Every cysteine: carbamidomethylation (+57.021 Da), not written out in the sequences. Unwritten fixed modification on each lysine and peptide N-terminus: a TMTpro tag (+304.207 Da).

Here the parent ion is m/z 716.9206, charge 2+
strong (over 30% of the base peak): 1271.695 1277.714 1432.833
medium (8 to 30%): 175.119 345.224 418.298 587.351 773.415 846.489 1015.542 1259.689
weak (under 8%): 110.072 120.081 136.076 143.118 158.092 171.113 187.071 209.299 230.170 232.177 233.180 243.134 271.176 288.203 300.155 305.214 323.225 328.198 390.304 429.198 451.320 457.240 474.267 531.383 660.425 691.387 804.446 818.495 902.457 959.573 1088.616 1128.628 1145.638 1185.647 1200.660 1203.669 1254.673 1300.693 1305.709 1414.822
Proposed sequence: LLEGELEGIR (0.99)
Mods: only the fixed ones
Molecular formula: C57[13C]7H110N14[15N]2O20
Monoisotopic mass: 1431.8258 Da
Error: +0.6 ppm
Explained intensity: 51%
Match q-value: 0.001
From protein: 2-amino-3-ketobutyrate coenzyme A ligase, mitochondrial (GCAT, A0A9F2WK39)
Residues: 31-40
Measured neutral mass: 1431.827 Da
Residues whose order the peaks leave open: G4-E5
Explained peaks:
y1-NH3: 158.092
y1: 175.119
y2-NH3: 271.176
y2: 288.203
internal LEG: 300.155
tag ion: 305.214
y3-NH3: 328.198
y3: 345.224
a1: 390.304
b1: 418.298
internal LEGE: 429.198
y4-NH3: 457.240
y4: 474.267
b2: 531.383
y5: 587.351
b3: 660.425
y7: 773.415
a5: 818.495
b5: 846.489
y8: 902.457
b6: 959.573
y9: 1015.542
b7: 1088.616
b8: 1145.638
precursor: 1432.833

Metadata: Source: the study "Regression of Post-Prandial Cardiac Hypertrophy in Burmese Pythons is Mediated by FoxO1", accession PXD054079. The specimen is from Python bivittatus. The protease used was trypsin. MS instrument: Q Exactive HF-X. The peak lists were processed by MaxQuant, which moves fragments of known charge to their 1+ m/z.